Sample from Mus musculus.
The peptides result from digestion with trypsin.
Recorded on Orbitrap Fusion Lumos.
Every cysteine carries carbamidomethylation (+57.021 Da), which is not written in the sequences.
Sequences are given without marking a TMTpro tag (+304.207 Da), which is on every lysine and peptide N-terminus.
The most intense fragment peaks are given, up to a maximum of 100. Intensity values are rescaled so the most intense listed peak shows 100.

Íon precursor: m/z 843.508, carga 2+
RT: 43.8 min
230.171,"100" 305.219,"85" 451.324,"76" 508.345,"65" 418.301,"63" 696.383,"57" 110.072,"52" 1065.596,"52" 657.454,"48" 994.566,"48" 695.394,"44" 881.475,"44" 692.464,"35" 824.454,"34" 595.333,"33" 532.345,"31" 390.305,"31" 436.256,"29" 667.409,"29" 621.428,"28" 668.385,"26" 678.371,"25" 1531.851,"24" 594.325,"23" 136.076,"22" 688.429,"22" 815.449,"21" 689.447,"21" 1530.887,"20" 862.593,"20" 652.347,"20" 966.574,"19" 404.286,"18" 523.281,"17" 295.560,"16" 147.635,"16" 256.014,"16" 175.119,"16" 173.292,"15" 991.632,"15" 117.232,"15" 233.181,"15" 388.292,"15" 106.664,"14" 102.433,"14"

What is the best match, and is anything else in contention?
LNYEGLAIGK
Reliability: 0.99

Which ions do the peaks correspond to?
136.076 immonium Y | 305.219 tag ion | 390.305 a1 | 418.301 b1 | 451.324 y1 | 508.345 y2 | 532.345 b2 | 621.428 y3 | 667.409 a3 | 692.464 y4 | 824.454 b4 | 881.475 b5 | 994.566 b6 | 1065.596 b7

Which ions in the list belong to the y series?
y1, y2, y3 and y4.

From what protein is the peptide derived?
Protein angel homolog 2 (Angel2, Q8K1C0), residues 369 to 378.